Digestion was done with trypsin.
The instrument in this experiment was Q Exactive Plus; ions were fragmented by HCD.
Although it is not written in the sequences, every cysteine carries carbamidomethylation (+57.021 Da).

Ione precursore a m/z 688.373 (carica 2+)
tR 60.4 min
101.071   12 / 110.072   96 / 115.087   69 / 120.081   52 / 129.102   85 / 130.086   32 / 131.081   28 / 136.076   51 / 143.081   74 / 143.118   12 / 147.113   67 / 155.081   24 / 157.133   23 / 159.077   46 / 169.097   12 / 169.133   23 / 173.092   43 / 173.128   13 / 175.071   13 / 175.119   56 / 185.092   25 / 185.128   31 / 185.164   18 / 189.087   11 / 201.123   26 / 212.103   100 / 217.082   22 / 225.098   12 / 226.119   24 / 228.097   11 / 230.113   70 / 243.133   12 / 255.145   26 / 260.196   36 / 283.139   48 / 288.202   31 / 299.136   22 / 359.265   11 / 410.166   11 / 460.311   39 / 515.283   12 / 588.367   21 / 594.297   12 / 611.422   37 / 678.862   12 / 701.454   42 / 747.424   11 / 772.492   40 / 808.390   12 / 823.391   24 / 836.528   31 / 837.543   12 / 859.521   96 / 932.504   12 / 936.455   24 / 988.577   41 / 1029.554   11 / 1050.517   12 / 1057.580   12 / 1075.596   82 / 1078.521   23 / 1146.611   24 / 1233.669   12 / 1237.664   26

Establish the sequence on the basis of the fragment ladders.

A precursor at m/z 688.373 with charge 2+ means a neutral mass of 1374.731 Da.

y series, read from the C-terminus, starting from water plus a proton (19.018):
y1 147.113: +128.095 = K
y2 260.196: +113.083 = L/I
y3 359.265: +99.069 = V
y4 460.311: +101.046 = T
y5 588.367: +128.056 = Q
y6 701.454: +113.087 = L/I
y7 772.492: +71.038 = A
y8 859.521: +87.029 = S
y10 1075.596: +216.075 = a gap consistent with D + T, or E + S
y12 1233.669: +158.073 = a gap consistent with A + S, or G + T
From: last y ion; to: whole peptide (MH+); difference: 142.07 = possibly A + A

The b ladder begins at 1.007 (a proton) and is read from the N-terminus:
b2 143.081: +142.074 = possibly A + A
b3 230.113: +87.032 = S

Across the two ladders, b 230.113 to the complement of y 1075.596: 71.04 = A

These steps get as far as <142.074>SA<216.075>SALQTVLK, leaving the gaps open. L is written for L/I.

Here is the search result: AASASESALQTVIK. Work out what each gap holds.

142.074 Da is AA, whose residues add up to 142.074.
216.075 Da is SE, whose residues add up to 216.075.
The whole peptide comes to 1374.735 Da, against 1374.731 measured.

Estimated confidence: 99%
Explained peaks: y1 147.11 | y2 260.20 | y3 359.27 | y4 460.31 | y5 588.37 | y6 701.45 | y7 772.49 | y8 859.52 | y10 1075.60 | y12 1233.67 | b2 143.08 | b3 230.11 | y1-H2O 129.10 | y1-NH3 130.09 | y10-H2O 1057.58 | b3-H2O 212.10 | b4-H2O 283.14 | a2 115.09 | internal AS-CO 131.08 | internal AL-CO 157.13 | internal AS 159.08 | internal TV-CO 173.13 | internal AL 185.13 | internal SE-CO 189.09 | internal TV 201.12 | internal SE 217.08 | imm. Q 101.07